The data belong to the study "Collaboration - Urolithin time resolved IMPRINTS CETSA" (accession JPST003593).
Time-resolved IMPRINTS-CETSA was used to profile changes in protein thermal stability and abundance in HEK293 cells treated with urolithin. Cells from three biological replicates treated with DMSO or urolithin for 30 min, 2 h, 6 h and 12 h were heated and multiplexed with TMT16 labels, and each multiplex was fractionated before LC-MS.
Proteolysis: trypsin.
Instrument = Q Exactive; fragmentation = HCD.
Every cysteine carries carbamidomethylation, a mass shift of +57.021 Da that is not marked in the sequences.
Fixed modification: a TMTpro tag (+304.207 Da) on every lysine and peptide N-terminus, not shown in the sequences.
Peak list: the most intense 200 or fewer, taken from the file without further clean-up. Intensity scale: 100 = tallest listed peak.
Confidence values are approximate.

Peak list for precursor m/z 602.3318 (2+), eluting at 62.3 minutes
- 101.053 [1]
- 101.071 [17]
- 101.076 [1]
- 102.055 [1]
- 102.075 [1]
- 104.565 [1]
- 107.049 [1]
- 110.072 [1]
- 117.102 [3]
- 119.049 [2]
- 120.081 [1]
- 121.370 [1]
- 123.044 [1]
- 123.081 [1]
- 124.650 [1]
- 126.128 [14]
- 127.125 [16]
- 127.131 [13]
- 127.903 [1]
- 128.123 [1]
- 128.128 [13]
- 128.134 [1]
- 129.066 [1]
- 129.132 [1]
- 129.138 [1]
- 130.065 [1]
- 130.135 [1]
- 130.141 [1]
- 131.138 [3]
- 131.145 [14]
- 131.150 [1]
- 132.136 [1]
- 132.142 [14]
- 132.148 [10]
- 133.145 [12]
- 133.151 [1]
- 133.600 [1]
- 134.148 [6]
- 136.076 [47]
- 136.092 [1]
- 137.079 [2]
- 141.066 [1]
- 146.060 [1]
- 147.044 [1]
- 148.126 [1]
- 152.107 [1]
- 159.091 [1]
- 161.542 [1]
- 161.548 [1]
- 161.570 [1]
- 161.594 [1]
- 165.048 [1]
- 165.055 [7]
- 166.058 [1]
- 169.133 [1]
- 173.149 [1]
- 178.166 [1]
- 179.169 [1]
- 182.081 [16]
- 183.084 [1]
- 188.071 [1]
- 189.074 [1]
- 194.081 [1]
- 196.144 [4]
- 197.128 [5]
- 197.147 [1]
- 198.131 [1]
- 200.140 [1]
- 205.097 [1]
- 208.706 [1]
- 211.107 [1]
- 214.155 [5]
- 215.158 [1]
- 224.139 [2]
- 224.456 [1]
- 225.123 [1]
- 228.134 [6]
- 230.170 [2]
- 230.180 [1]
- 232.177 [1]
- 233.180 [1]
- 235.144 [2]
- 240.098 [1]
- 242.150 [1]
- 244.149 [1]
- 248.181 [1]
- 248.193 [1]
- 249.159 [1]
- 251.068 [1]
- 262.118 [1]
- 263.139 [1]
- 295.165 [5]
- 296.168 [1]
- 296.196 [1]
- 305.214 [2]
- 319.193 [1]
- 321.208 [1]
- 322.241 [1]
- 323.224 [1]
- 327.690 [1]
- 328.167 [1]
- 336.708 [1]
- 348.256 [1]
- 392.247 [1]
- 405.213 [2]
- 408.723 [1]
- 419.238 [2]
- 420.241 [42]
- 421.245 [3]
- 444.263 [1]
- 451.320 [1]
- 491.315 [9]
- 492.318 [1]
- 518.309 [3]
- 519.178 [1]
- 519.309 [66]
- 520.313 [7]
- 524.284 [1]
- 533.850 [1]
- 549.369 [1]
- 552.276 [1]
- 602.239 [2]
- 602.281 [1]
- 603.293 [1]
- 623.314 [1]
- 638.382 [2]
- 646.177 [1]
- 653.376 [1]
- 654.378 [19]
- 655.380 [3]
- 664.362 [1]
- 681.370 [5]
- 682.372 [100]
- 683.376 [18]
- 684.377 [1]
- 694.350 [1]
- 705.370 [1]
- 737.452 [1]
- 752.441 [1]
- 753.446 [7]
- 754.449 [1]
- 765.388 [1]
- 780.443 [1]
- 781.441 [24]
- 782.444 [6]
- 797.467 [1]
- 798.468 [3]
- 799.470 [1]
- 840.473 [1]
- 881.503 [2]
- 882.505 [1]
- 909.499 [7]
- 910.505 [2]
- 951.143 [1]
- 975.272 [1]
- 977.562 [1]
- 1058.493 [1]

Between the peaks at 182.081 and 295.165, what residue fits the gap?
Delta = 113.084; match: leucine or isoleucine (L/I) (residue mass 113.084).

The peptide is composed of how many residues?
A total of 7 residues.

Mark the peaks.
m/z 101.071: imm(Q)
m/z 102.075: imm(Q) iso1
m/z 126.128: reporter
m/z 127.125: reporter
m/z 127.131: reporter
m/z 128.123: reporter
m/z 128.128: reporter
m/z 128.134: reporter
m/z 129.132: reporter
m/z 129.138: reporter
m/z 130.135: reporter
m/z 130.141: reporter
m/z 131.138: reporter
m/z 131.145: reporter
m/z 131.150: reporter
m/z 132.136: reporter
m/z 132.142: reporter
m/z 132.148: reporter
m/z 133.145: reporter
m/z 133.151: reporter
m/z 134.148: reporter
m/z 136.076: imm(Y)
m/z 137.079: imm(Y) iso1
m/z 182.081: y1
m/z 183.084: y1 iso1
m/z 200.140: VQ-CO internal
m/z 214.155: QL-CO internal
m/z 215.158: QL-CO internal iso1
m/z 228.134: VQ internal
m/z 235.144: VY-CO internal
m/z 242.150: QL internal
m/z 263.139: VY internal
m/z 295.165: y2
m/z 296.168: y2 iso1
m/z 305.214: whole tag
m/z 392.247: a1
m/z 405.213: y3-H2O
m/z 420.241: b1
m/z 421.245: b1 iso1
m/z 491.315: a2
m/z 492.318: a2 iso1
m/z 519.309: b2
m/z 520.313: b2 iso1
m/z 654.378: a3
m/z 655.380: a3 iso1
m/z 664.362: b3-H2O
m/z 682.372: b3
m/z 683.376: b3 iso1
m/z 684.377: b3 iso2
m/z 753.446: a4
m/z 754.449: a4 iso1
m/z 781.441: b4
m/z 782.444: b4 iso1
m/z 881.503: a5
m/z 882.505: a5 iso1
m/z 909.499: b5
m/z 910.505: b5 iso1

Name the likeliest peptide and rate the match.
  DVYVQLY [99%]